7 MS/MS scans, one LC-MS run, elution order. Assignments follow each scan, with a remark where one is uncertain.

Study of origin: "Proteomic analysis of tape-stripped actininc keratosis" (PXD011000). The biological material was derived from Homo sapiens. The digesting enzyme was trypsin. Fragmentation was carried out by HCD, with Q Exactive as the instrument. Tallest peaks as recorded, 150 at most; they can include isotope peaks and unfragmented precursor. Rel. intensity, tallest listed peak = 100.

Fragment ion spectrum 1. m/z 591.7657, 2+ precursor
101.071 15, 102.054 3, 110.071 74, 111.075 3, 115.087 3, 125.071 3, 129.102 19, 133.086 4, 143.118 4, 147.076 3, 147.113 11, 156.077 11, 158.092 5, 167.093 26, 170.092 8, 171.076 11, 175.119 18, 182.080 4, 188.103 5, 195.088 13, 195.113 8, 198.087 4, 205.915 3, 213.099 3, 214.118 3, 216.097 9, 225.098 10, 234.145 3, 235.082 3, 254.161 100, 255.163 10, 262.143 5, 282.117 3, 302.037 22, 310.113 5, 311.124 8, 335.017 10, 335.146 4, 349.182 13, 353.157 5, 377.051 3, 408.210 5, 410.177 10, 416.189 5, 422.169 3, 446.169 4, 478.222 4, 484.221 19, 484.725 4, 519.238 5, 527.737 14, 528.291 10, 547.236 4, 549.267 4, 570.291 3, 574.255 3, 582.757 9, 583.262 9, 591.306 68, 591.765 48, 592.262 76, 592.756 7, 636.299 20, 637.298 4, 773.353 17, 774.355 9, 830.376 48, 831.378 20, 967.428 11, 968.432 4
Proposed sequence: (+57.02)-ASHGHSAESSR
Estimated confidence: high, 90%
Matched intensity: 50%
Peaks accounted for: 110.071 is immonium H, 830.376 is y8, 591.765 is p 2+, 167.093 is int HG-CO, 831.378 is y8 isotope, 636.299 is y6, 484.221 is y9 2+, 175.119 is y1, 773.353 is y7, 101.071 is a1, 527.737 is y10 2+, 349.182 is y3, 195.088 is int HG, 967.428 is y9, 410.177 is b4, 225.098 is int SH, 774.355 is y7 isotope, 582.757 is p-H2O 2+, 583.262 is p-H2O 2+ isotope, 216.097 is b2, 188.103 is a2, 158.092 is y1-NH3, 353.157 is b3, 484.725 is y9 2+ isotope, 478.222 is y4, 198.087 is b2-H2O, 549.267 is y5, 968.432 is y9 isotope, 335.146 is b3-H2O, 547.236 is b5, 637.298 is y6 isotope, 102.054 is immonium E, 111.075 is immonium H isotope

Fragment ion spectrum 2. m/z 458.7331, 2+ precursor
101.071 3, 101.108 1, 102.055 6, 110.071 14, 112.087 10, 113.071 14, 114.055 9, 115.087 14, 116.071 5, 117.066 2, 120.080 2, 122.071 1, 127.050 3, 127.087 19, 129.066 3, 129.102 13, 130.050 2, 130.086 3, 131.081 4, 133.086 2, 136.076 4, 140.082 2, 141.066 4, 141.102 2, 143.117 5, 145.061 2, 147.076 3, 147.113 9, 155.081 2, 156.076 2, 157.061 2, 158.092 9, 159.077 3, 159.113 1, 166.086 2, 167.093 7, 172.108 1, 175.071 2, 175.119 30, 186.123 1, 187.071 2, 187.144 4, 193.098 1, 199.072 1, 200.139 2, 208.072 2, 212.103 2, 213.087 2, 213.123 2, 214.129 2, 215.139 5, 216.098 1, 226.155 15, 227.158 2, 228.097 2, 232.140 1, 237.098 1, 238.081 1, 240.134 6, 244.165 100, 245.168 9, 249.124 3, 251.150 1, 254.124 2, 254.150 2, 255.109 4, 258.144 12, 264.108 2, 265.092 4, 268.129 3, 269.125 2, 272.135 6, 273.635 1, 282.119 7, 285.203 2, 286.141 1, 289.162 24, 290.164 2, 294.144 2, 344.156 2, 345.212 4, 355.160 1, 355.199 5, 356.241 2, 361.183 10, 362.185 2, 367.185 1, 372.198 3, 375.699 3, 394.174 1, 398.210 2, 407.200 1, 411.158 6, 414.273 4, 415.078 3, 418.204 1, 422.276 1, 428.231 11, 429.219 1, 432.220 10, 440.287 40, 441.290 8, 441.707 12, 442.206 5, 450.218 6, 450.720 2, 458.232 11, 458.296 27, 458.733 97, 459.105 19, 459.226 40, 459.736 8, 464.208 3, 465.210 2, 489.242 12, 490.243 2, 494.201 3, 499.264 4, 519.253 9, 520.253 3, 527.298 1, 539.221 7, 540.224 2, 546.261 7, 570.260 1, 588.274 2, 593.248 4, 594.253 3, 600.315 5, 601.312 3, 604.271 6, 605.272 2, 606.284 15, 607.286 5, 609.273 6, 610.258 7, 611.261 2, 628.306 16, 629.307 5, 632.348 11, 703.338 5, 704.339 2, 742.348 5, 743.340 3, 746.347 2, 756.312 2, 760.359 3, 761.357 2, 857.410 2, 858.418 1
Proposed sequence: (+57.02)-RVDAENR
Estimated confidence: moderate, 65%
Competing matches: another sequence or form (very low, 35%)
Peaks accounted for: 458.733 is p 2+, 175.119 is y1, 289.162 is y2, 628.306 is b5, 489.242 is y4, 428.231 is b3, 112.087 is immonium R-NH3, 158.092 is y1-NH3, 102.055 is immonium E, 272.135 is y2-NH3, 604.271 is y5, 450.218 is p-NH3 2+, 629.307 is b5 isotope, 703.338 is y6, 742.348 is b6, 600.315 is a5, 499.264 is b4, 605.272 is y5 isotope, 290.164 is y2 isotope, 285.203 is a2, 214.129 is b1, 704.339 is y6 isotope, 450.720 is p-NH3 2+ isotope, 490.243 is y4 isotope, 418.204 is y3

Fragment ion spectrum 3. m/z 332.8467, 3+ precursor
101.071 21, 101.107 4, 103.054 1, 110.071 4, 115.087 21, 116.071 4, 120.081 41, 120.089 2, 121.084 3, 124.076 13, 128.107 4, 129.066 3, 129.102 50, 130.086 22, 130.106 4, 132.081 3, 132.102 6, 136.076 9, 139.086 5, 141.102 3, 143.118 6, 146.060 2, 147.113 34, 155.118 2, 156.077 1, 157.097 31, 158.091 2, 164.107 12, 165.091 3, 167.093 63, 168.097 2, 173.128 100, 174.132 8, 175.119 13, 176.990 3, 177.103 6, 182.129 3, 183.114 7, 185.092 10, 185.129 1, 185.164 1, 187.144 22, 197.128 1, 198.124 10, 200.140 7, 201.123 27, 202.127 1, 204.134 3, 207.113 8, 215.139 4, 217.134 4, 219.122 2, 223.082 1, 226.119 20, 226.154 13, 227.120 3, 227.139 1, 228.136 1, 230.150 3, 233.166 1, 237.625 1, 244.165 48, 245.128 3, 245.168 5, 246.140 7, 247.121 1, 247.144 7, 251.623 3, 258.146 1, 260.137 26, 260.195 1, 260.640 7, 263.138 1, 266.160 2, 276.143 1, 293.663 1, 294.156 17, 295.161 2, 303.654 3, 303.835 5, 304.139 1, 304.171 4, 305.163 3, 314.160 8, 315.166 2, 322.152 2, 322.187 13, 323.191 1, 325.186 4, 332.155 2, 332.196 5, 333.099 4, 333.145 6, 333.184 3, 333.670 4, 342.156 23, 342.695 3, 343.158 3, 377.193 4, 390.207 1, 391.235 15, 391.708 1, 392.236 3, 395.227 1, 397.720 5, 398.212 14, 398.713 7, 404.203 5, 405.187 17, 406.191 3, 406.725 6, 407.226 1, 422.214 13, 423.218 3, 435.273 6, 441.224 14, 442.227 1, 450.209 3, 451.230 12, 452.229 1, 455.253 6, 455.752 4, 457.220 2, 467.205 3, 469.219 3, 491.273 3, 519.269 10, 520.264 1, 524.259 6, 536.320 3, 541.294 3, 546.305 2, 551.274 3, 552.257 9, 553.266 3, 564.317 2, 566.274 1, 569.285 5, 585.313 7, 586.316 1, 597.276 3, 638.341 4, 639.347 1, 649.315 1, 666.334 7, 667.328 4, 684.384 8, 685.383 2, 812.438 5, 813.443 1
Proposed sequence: SPQVH(+57.02)FPK
Estimated confidence: high, 90%
Matched intensity: 39%
Peaks accounted for: 129.102 is y1-H2O, 244.165 is y2, 120.081 is immonium F, 147.113 is y1, 157.097 is a2, 130.086 is y1-NH3, 101.071 is immonium Q, 391.235 is y3, 398.212 is y6-NH3 2+, 441.224 is int VH(+57.02)F, 226.154 is y2-H2O, 422.214 is int QVH(+57.02), 185.092 is b2, 519.269 is int PQVH(+57.02), 684.384 is y5, 398.713 is y6-NH3 2+ isotope, 666.334 is int PQVH(+57.02)F, 585.313 is y4, 406.725 is y6 2+, 455.253 is y7 2+, 245.168 is y2 isotope, 569.285 is int QVH(+57.02)F, 303.835 is y7 3+, 812.438 is y6, 325.186 is int PQV, 110.071 is immonium H, 455.752 is y7 2+ isotope, 130.106 is y1-H2O isotope, 101.107 is immonium K, 377.193 is b6 2+, 304.171 is y7 3+ isotope, 392.236 is y3 isotope, 121.084 is immonium F isotope, 303.654 is b5 2+, 342.695 is y5 2+, 423.218 is int QVH(+57.02) isotope, 685.383 is y5 isotope, 586.316 is y4 isotope, 407.226 is y6 2+ isotope, 813.443 is y6 isotope, 442.227 is int VH(+57.02)F isotope, 227.139 is y2-NH3

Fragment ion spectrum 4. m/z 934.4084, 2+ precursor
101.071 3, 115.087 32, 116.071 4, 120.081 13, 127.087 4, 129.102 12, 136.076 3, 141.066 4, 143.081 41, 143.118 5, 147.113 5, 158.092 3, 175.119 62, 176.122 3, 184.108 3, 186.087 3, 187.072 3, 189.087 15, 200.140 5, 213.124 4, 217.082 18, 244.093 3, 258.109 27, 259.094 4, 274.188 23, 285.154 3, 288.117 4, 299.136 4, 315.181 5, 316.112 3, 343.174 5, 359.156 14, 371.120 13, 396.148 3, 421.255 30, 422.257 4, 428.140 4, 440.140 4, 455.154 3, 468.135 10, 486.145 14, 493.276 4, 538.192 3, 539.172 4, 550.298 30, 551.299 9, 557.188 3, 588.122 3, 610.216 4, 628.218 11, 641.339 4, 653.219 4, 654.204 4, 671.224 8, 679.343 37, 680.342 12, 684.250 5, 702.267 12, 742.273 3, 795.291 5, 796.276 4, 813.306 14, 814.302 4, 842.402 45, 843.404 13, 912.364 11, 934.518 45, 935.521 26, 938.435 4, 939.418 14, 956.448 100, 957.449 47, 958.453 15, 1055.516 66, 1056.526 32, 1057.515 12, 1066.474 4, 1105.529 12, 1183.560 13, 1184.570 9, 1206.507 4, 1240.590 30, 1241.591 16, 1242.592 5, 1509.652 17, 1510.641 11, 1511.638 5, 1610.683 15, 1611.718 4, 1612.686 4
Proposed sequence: AADTD(-18.01)GDGQVNYEEFVR
Estimated confidence: low, 45%
Competing matches: AADTDGD(-18.01)GQVNYEEFVR (low, 45%)
Peaks accounted for for the leading candidate: 956.448 is y7, 1055.516 is y8, 175.119 is y1, 957.449 is y7 isotope, 842.402 is y6, 143.081 is b2, 679.343 is y5, 1056.526 is y8 isotope, 115.087 is a2, 1240.590 is y10, 421.255 is y3, 550.298 is y4, 258.109 is b3, 274.188 is y2, 217.082 is int DT, 1509.652 is y13, 1241.591 is y10 isotope, 189.087 is int DT-CO, 958.453 is y7 2nd isotope, 939.418 is y7-NH3, 359.156 is b4, 813.306 is b9, 371.120 is int DTD(-18.01)G, 843.404 is y6 isotope, 1183.560 is y9, 120.081 is immonium F, 680.342 is y5 isotope, 912.364 is b10, 628.218 is b7, 551.299 is y4 isotope, 1184.570 is y9 isotope, 1242.592 is y10 2nd isotope, 795.291 is b9-H2O, 814.302 is b9 isotope, 796.276 is b9-NH3, 422.257 is y3 isotope, 610.216 is b7-H2O, 288.117 is int ADT, 938.435 is y7-H2O, 259.094 is int EE, 136.076 is immonium Y, 186.087 is int GQ, 176.122 is y1 isotope, 101.071 is immonium Q, 187.072 is int AD, 285.154 is int GQV, 158.092 is y1-NH3

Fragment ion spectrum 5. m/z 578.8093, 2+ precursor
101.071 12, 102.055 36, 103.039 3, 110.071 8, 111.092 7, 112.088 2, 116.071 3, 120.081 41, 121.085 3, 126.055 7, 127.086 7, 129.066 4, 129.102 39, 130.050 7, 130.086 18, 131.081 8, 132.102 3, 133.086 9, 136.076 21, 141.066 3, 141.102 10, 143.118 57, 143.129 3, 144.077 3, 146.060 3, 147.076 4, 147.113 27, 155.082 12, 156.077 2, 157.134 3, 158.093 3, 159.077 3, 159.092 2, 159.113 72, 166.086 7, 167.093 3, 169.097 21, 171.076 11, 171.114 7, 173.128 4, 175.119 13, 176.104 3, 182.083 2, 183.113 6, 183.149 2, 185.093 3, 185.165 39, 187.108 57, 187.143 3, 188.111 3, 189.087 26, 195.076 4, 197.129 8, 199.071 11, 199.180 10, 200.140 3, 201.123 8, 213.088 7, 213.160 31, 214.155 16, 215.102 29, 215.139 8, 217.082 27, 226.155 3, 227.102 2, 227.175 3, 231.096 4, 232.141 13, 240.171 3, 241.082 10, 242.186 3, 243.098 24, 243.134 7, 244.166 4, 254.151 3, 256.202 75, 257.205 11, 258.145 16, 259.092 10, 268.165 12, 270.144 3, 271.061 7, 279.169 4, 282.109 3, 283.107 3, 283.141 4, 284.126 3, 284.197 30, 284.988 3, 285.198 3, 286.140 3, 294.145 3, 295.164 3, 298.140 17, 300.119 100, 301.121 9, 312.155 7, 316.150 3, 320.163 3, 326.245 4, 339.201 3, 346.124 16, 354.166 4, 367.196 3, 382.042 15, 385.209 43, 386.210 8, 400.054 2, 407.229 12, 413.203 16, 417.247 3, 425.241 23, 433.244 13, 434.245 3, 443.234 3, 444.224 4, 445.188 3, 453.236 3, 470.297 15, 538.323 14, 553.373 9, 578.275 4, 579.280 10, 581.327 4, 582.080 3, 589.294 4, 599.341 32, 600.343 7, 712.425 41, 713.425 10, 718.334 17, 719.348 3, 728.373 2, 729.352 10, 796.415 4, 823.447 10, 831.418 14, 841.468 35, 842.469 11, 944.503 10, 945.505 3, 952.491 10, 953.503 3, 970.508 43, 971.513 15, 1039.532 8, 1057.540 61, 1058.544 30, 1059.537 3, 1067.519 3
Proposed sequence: VSEEIED(-18.01)IIK
Estimated confidence: high, 85%
Competing matches: another sequence or form (very low, 15%)
Matched intensity: 35%
Peaks accounted for: 159.113 is a2, 1057.540 is y9, 187.108 is b2, 970.508 is y8, 712.425 is y6, 129.102 is y1-H2O, 102.055 is immonium E, 841.468 is y7, 599.341 is y5, 1058.544 is y9 isotope, 147.113 is y1, 169.097 is b2-H2O, 130.086 is y1-NH3, 298.140 is b3-H2O, 346.124 is int SEE, 971.513 is y8 isotope, 470.297 is y4, 842.469 is y7 isotope, 713.425 is y6 isotope, 952.491 is y8-H2O, 1039.532 is y9-H2O, 600.343 is y5 isotope, 581.327 is y5-H2O, 445.188 is b4, 453.236 is int IED(-18.01)I, 953.503 is y8-H2O isotope, 316.150 is b3, 188.111 is b2 isotope, 242.186 is y2-H2O

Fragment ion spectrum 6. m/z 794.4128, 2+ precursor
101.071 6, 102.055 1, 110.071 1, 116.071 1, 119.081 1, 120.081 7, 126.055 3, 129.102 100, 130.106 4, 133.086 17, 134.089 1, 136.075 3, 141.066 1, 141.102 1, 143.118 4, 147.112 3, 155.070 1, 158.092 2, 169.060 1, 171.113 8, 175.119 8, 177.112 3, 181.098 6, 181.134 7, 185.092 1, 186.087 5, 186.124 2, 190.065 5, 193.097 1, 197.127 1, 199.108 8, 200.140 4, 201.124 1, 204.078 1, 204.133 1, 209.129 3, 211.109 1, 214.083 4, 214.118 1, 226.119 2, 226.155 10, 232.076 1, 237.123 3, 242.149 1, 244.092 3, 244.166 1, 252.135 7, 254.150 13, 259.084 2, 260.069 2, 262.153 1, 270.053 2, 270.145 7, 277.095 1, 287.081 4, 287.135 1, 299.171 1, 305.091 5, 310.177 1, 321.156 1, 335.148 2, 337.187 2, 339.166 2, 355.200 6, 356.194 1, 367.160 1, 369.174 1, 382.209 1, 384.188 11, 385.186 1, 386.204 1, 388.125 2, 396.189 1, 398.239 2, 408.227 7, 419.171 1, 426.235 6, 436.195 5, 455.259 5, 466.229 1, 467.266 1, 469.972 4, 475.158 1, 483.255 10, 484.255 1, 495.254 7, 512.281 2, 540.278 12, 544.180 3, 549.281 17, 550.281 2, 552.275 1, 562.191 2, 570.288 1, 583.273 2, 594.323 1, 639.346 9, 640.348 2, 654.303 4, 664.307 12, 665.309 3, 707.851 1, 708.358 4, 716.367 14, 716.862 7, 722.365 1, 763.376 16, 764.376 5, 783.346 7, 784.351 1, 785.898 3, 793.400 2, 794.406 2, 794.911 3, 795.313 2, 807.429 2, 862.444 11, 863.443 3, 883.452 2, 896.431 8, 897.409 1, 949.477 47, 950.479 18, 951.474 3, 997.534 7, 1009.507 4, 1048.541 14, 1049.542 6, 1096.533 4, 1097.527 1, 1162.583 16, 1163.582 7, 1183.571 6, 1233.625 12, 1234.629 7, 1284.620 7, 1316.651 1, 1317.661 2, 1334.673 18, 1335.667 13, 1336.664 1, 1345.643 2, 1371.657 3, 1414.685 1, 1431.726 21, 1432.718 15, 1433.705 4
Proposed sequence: (+57.02)-VPTANVSVVDLTC(+57.02)R
Estimated confidence: moderate, 80%
Competing matches: another sequence or form (very low, 20%)
Peaks accounted for: 129.102 is a1, 949.477 is y8, 1431.726 is y13, 950.479 is y8 isotope, 1334.673 is y12, 549.281 is y4, 763.376 is y6, 1162.583 is y10, 1432.718 is y13 isotope, 716.367 is y13 2+, 1048.541 is y9, 1335.667 is y12 isotope, 254.150 is b2, 1233.625 is y11, 664.307 is y5, 540.278 is b5, 384.188 is int PTAN, 862.444 is y7, 483.255 is int PTANV, 226.155 is a2, 639.346 is b6, 199.108 is int PT, 171.113 is int PT-CO, 175.119 is y1, 716.862 is y13 2+ isotope, 1234.629 is y11 isotope, 270.145 is int PTA, 1163.582 is y10 isotope, 252.135 is int PTA-H2O, 408.227 is b4-H2O, 426.235 is b4, 1049.542 is y9 isotope, 181.098 is int PT-H2O, 355.200 is b3, 436.195 is y3, 764.376 is y6 isotope, 186.087 is int AN, 130.106 is a1 isotope, 951.474 is y8 2nd isotope, 863.443 is y7 isotope, 794.911 is p 2+ isotope, 665.309 is y5 isotope, 785.898 is p-NH3 2+, 1317.661 is y12-H2O isotope, 158.092 is y1-NH3, 337.187 is b3-H2O, 794.406 is p 2+, 186.124 is int NV-CO, 807.429 is b8-H2O, 512.281 is a5, 640.348 is b6 isotope, 550.281 is y4 isotope, 398.239 is a4, 335.148 is y2, 214.118 is int NV, 484.255 is int PTANV isotope, 419.171 is y3-NH3, 570.288 is int PTANVS, 1316.651 is y12-H2O, 1336.664 is y12 2nd isotope, 707.851 is y13-NH3 2+, 386.204 is int TANV, 287.135 is int TAN

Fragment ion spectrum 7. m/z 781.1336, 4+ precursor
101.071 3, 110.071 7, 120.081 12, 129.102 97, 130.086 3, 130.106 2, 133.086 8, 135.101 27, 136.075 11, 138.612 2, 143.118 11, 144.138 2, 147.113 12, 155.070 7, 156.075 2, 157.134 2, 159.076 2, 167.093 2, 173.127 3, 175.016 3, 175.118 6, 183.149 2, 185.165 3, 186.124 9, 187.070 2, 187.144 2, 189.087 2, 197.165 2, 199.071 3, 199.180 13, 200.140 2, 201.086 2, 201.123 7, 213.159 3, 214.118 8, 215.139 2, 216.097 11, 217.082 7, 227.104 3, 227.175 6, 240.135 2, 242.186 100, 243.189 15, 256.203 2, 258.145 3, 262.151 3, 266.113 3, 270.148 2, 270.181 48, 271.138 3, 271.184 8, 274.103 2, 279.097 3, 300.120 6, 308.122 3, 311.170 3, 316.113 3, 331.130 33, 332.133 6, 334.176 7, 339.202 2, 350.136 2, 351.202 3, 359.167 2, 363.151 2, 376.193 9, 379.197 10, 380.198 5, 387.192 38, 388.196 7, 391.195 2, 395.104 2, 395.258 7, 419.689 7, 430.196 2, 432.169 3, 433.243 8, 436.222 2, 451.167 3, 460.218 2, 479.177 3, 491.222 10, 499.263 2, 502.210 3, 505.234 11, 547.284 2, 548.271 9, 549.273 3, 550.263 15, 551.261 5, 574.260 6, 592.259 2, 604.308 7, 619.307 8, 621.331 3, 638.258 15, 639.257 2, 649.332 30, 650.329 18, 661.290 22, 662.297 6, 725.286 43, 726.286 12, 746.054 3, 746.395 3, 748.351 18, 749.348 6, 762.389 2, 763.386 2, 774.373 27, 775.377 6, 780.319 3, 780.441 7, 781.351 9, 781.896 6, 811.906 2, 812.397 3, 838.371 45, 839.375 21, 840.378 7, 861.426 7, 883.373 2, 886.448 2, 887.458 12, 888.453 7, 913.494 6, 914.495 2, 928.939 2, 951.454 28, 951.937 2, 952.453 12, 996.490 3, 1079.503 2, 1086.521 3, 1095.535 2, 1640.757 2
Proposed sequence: (+57.02)-VLYDAEISQIHQSVTDTNVILSM(+15.99)DNSR
Estimated confidence: moderate, 75%
Competing matches: another sequence or form (very low, 25%)
Peaks accounted for: 242.186 is a2, 129.102 is a1, 270.181 is b2, 838.371 is y7, 725.286 is y6, 951.454 is y8, 774.373 is y7-CH4SO, 661.290 is y6-CH4SO, 839.375 is y7 isotope, 748.351 is b6, 243.189 is a2 isotope, 638.258 is y5, 199.180 is int IL-CO, 952.453 is y8 isotope, 887.458 is y8-CH4SO, 726.286 is y6 isotope, 136.075 is immonium Y, 216.097 is int SQ, 491.222 is y4, 186.124 is int NV-CO, 548.271 is b4, 376.193 is y3, 271.184 is b2 isotope, 214.118 is int NV, 619.307 is b5, 433.243 is b3, 419.689 is y7 2+, 217.082 is int TD, 110.071 is immonium H, 861.426 is b7, 840.378 is y7 2nd isotope, 201.123 is int IS, 749.348 is b6 isotope, 175.118 is y1, 775.377 is y7-CH4SO isotope, 662.297 is y6-CH4SO isotope, 227.175 is int IL, 574.260 is y5-CH4SO, 185.165 is int VI-CO, 199.071 is int TD-H2O, 101.071 is immonium Q, 213.159 is int VI, 479.177 is int YDAE, 432.169 is int TDTN, 549.273 is b4 isotope, 173.127 is int IS-CO, 316.113 is int DAE, 812.397 is b14-NH3 2+, 279.097 is int YD, 262.151 is y2, 130.106 is a1 isotope, 811.906 is b14-H2O 2+, 359.167 is y3-NH3, 363.151 is y6 2+, 639.257 is y5 isotope, 187.070 is int DA, 350.136 is int YDA, 159.076 is int DA-CO, 189.087 is int TD-CO, 201.086 is int AE